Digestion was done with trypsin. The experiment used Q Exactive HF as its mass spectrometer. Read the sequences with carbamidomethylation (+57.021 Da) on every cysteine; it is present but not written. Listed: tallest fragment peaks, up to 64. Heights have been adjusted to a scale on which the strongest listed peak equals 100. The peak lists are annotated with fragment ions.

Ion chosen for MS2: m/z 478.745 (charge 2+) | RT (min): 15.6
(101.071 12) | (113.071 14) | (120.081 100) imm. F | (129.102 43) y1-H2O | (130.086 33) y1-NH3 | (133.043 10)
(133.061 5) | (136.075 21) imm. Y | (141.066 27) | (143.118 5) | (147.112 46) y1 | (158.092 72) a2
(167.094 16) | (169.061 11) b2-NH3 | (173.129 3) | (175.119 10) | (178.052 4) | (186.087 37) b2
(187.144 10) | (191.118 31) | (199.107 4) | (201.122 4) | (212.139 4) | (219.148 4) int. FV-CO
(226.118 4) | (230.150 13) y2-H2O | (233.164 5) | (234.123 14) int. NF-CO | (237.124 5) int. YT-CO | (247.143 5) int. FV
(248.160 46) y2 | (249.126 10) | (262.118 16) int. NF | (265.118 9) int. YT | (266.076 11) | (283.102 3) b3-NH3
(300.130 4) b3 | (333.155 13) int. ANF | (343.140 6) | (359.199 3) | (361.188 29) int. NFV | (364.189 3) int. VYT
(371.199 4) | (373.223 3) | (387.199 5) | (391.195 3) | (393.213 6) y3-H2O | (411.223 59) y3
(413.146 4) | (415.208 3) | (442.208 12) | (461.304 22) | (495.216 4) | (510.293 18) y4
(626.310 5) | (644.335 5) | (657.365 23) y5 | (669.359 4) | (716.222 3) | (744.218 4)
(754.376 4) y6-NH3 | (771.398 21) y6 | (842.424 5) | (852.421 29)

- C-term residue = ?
  Lysine, i.e. K.

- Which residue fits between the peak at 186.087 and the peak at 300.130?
  Gap of 114.043 observed, consistent with residue mass 114.043 for asparagine (N).

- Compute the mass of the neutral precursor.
  A neutral mass of 955.475 Da follows from (m/z − 1.00728) × 2.

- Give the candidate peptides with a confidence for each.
  * NANFVYTK	firm